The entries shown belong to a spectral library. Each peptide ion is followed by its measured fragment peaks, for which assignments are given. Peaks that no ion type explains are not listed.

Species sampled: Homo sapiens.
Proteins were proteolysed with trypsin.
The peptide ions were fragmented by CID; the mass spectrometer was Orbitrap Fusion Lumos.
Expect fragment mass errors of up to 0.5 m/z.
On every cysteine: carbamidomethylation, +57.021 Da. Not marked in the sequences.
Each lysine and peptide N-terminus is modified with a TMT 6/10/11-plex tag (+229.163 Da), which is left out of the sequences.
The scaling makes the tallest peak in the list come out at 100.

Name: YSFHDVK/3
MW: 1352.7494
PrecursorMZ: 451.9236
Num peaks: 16
364.3 20 y4^2
376.3 40 y1
377.2 3 y1 M+1
382.7 36 b4^2
437.6 18 y5^2
440.2 100 b5^2
445.9 21 p-H2O^3
475.4 59 y2
476.3 4 y2 M+1
480.2 3 b2
489.7 20 b6^2
590.3 69 y3
591.2 7 y3 M+1
609.3 4 b3-H2O
627.3 56 b3
628.3 8 b3 M+1
Chance of being right: 99%

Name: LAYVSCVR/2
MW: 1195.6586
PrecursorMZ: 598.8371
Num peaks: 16
315.2 20 a1
343.2 38 b1
386.3 9 a2
414.3 52 b2
504.3 12 y4-NH3
521.3 17 y4
577.4 96 b3
590.0 100 p-H2O^2
620.3 17 y5
676.4 43 b4
763.5 18 b5
783.4 63 y6
854.4 100 y7
905.5 11 b6-H2O
923.5 27 b6
1022.5 28 b7
Chance of being right: 99%

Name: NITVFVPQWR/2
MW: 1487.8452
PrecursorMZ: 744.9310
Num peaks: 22
316.2 18 a1
344.2 87 b1
429.3 38 a2
457.2 61 b2
458.2 24 b2 M+1
540.3 8 b3-H2O
558.3 58 b3
559.2 28 b3 M+1
568.3 7 y4-H2O
569.3 50 y4-NH3
586.2 100 y4
587.3 49 y4 M+1
639.4 19 b4-H2O
657.4 55 b4
685.4 18 y5
804.5 75 b5
832.4 56 y6
875.5 14 a6
903.5 86 b6
931.5 32 y7
1032.5 56 y8
1145.6 18 y9
Chance of being right: 99%